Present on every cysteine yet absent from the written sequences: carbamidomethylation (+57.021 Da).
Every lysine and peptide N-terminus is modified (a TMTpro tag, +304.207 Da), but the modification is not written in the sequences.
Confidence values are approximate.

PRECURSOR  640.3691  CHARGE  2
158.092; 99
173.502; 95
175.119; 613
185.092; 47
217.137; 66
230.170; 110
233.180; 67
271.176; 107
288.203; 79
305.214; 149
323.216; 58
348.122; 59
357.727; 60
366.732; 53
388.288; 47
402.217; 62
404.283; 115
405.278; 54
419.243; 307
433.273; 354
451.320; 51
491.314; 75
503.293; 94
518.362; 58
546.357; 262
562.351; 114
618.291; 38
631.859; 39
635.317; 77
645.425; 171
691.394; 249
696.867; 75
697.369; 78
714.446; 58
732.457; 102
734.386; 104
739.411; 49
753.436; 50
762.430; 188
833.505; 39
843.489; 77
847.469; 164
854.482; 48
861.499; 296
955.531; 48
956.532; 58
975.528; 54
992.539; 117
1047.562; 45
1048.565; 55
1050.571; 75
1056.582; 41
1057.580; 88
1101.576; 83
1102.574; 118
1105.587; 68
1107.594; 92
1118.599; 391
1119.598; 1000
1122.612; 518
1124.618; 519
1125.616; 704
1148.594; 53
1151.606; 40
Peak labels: 175.119 is y1; 288.203 is y2; 419.243 is y3; 635.317 is y5; 734.386 is y6; 847.469 is y7; 433.273 is b1; 546.357 is b2; 645.425 is b3; 732.457 is b4; 861.499 is b5; 992.539 is b6; 158.092 is y1-NH3; 271.176 is y2-NH3; 402.217 is y3-NH3; 618.291 is y5-NH3; 714.446 is b4-H2O; 843.489 is b5-H2O; 405.278 is a1; 518.362 is a2; 833.505 is a5; 631.859 is precursor-NH3++; 348.122 is int. SEM; 305.214 is intact tag
Top hit: QIVSEMLR
Match probability: 0.99
Other possibilities: none
Modified residues: only the fixed ones
Elemental formula: C49[13C]7H99N13[15N]2O16S
Calculated mass: 1278.7290 Da
Bond coverage: 7 of 7
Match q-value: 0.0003
Source protein: AP-2 complex subunit alpha (Ap2a1, A0A8I6A4J2)
Protein positions: 439-446
Taxon: Rattus norvegicus
Measured neutral mass: 1278.724 Da

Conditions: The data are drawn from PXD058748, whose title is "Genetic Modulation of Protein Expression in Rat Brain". Source species: Rattus norvegicus. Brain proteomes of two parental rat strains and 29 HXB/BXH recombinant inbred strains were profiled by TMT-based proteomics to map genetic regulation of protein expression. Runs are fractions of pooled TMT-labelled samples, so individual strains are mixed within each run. Recorded for this sample: material: whole brain. Proteolytic enzyme: trypsin. The peptide ions were fragmented by HCD; the mass spectrometer was Orbitrap Fusion.